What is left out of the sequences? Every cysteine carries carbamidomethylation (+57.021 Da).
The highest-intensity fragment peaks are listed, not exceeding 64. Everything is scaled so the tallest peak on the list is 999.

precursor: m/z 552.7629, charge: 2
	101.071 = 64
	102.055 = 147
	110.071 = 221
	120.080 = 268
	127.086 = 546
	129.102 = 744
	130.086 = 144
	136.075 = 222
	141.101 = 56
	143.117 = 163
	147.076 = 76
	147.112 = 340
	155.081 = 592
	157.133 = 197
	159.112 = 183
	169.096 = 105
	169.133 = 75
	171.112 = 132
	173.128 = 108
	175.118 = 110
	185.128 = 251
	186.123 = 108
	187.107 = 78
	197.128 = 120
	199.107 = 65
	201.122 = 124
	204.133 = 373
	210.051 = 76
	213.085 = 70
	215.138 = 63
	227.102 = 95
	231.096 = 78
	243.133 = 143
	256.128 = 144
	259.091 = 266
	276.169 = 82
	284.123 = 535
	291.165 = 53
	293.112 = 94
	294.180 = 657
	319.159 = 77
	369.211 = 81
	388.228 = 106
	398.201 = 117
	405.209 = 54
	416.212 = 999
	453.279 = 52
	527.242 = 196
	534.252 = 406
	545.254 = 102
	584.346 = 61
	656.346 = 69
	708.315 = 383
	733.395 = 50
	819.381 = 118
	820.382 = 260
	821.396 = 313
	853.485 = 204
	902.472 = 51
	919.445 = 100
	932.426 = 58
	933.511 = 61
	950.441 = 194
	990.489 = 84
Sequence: GPELYEPDGK
How sure: confident, 99%
Lower-ranked matches: n/a
PTMs: none
Chemical formula: C49H73N11O18
Calculated mass: 1103.5135 Da
Precursor error: -2.0 ppm
Bonds covered: 8 of 9
Protein match: Amine oxidase (LOC116308551, A0A6P8J5B0)
Residues: 349-358
Observed mass: 1103.511 Da
Peaks accounted for: imm. E (102.055); a2 (127.086); y1-18 (129.102); y1-17 (130.086); imm. Y (136.075); y1 (147.112); b2 (155.081); y2-18 (186.123); y2-17 (187.107); int PE-28 (199.107); y2 (204.133); int PD (213.085); int EL-28 (215.138); int PE (227.102); int EL (243.133); a3 (256.128); b3 (284.123); int YE (293.112); y3 (319.159); y4-18 (398.201); y4 (416.212); y5-18 (527.242); y5 (545.254); y6 (708.315); y7 (821.396); y8-18 (932.426); y8 (950.441)

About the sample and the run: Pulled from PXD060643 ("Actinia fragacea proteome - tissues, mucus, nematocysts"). The sample was taken from Actinia fragacea. Experimental condition: extract: SDT buffer protein extract, trypsin digest. Digestion was done with trypsin. Fragmentation was carried out by HCD, with Q Exactive HF as the instrument.